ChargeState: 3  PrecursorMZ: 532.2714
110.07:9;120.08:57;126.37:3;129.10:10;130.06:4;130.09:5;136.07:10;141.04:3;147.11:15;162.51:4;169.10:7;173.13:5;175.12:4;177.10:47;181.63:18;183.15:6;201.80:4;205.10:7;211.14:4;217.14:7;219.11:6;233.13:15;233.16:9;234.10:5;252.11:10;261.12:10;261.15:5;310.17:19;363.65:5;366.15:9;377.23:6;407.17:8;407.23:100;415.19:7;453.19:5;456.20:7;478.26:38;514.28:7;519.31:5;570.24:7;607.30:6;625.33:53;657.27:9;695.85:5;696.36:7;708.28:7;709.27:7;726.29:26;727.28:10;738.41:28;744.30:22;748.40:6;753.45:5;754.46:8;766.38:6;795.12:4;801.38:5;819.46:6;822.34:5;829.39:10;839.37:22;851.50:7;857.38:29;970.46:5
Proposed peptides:
1) GFGGHNSSIIFAPYK, very high
Mods: none
Formula: C75H107N19O20
Calculated monoisotopic mass: 1593.7940 Da
Precursor mass error: -1.0 ppm
Intensity explained: 74%
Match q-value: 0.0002
Observed mass: 1593.792 Da
Stretches of unproven order: G1-F2, G3-H5, N6-S7
Assigned peaks:
110.07  immonium H
120.08  immonium F
129.10  y1-H2O+
130.09  y1-NH3+
136.07  immonium Y
147.11  y1+
169.10  internal AP
177.10  a2+
205.10  b2+
219.11  internal FA
233.13  internal PY-CO
252.11  internal HN
261.12  internal PY
310.17  y2+
363.65  b8-H2O++
366.15  internal GGHN
407.23  y3+
456.20  b5+
478.26  y4+
625.33  y5+
657.27  b7+
695.85  y13++
726.29  b8-H2O+
738.41  y6+
744.30  b8+
829.39  a9+
839.37  b9-H2O+
851.50  y7+
857.38  b9+
970.46  b10+

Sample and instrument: Origin (species): Arabidopsis thaliana. Sample conditions: genotype: DCS2 overexpression (YFP tag); treatment: immunoprecipitation bait DCS2 (YFP tag). Protease: trypsin. Instrument used: Orbitrap Fusion. Fragmentation used: HCD.